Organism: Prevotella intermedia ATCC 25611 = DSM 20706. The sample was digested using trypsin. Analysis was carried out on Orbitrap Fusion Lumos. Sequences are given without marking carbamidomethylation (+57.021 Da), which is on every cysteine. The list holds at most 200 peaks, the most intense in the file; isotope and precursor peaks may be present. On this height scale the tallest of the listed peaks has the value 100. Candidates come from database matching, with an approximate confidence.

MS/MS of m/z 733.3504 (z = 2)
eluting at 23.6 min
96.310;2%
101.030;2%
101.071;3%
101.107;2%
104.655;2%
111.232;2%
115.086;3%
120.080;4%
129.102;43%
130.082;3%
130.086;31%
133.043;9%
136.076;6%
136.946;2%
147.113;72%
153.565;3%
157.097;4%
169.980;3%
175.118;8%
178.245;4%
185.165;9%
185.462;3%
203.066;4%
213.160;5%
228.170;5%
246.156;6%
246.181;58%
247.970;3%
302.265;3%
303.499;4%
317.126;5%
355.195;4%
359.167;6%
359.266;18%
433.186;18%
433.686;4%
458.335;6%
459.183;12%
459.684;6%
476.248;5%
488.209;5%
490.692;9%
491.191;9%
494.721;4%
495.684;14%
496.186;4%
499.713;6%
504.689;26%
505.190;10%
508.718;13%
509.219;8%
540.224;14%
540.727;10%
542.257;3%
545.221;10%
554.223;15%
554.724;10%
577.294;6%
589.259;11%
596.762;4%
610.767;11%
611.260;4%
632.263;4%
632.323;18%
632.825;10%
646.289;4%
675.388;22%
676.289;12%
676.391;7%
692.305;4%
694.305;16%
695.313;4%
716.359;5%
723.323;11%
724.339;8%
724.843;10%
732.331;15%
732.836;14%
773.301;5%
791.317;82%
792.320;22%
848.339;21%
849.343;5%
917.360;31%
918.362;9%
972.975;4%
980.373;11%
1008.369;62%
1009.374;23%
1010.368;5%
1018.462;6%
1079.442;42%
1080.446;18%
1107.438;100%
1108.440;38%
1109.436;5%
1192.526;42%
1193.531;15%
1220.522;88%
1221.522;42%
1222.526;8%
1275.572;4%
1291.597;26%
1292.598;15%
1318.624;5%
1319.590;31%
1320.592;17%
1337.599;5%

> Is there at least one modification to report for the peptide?
Yes, record deamidation on N7.

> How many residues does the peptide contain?
Its length is 13 residues.

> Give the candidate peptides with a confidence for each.
SDRETSN[Deamidated]GCVLVK, 99%

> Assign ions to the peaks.
* 147.11 = y1
* 246.18 = y2
* 359.27 = y3
* 458.34 = y4
* 675.39 = y6
* 632.32 = y11^2
* 203.07 = b2
* 359.17 = b3
* 488.21 = b4
* 589.26 = b5
* 676.29 = b6
* 791.32 = b7
* 848.34 = b8
* 1008.37 = b9
* 504.69 = b9^2
* 1107.44 = b10
* 554.22 = b10^2
* 1220.52 = b11
* 610.77 = b11^2
* 1319.59 = b12
* 129.10 = y1-H2O
* 130.09 = y1-NH3
* 228.17 = y2-H2O
* 773.30 = b7-H2O
* 495.68 = b9-H2O^2
* 545.22 = b10-H2O^2
* 980.37 = a9
* 1079.44 = a10
* 1192.53 = a11
* 1291.60 = a12
* 724.84 = precursor-NH3^2
* 185.17 = VL-CO internal
* 213.16 = VL internal
* 317.13 = GCV internal
* 101.11 = Imm-K
* 133.04 = Imm-C(cam)
* 496.19 = b9-H2O^2 isotope
* 505.19 = b9^2 isotope
* 554.72 = b10^2 isotope
* 632.83 = y11^2 isotope
* 676.39 = y6 isotope
* 792.32 = b7 isotope
* 849.34 = b8 isotope
* 1009.37 = b9 isotope
* 1080.45 = a10 isotope
* 1108.44 = b10 isotope
* 1109.44 = b10 2nd isotope
* 1193.53 = a11 isotope
* 1221.52 = b11 isotope
* 1222.53 = b11 2nd isotope
* 1292.60 = a12 isotope
* 1320.59 = b12 isotope

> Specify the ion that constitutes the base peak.
m/z 1107.438 corresponds to b10, i.e. the first 10 residues (SDRETSNGCV), charge 1+.

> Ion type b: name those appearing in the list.
b2, b3, b4, b5, b6, b7, b8, b9, b10, b11 and b12.

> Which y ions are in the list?
y1, y2, y3, y4, y6 and y11.